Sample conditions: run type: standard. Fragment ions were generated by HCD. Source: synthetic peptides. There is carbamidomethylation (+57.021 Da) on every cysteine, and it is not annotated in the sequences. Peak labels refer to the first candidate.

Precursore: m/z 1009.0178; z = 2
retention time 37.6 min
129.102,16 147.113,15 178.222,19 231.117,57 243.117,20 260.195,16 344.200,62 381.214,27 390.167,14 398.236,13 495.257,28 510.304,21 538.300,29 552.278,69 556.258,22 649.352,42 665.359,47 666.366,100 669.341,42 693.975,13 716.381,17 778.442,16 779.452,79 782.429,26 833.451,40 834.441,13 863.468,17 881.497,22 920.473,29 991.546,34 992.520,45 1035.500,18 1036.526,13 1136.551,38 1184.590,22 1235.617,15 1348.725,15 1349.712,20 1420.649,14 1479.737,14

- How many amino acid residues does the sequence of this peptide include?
  18 residues long.

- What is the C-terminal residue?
  Lysine, K.

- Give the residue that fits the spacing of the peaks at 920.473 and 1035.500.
  A difference of 115.027 is observed; it matches aspartate (D), residue mass 115.027.

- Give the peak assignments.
  344.200	int. MLV
669.341	b6
649.352	y5
833.451	y7
1136.551	y10
920.473	y8
538.300	b5
782.429	b7
1184.590	b11
881.497	b8
510.304	a5
1035.500	y9
863.468	b8-H2O
129.102	y1-H2O
260.195	y2
147.113	y1
1235.617	y11
1348.725	y12
390.167	int. PEY
1479.737	y13

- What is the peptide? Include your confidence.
  ILSSHMLVTDSPSPEYLK (0.99)

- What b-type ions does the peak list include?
  b5, b6, b7, b8 and b11.

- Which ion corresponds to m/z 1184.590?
  The signal at m/z 1184.590 corresponds to b11, namely the first 11 residues (ILSSHMLVTDS), charge 1+.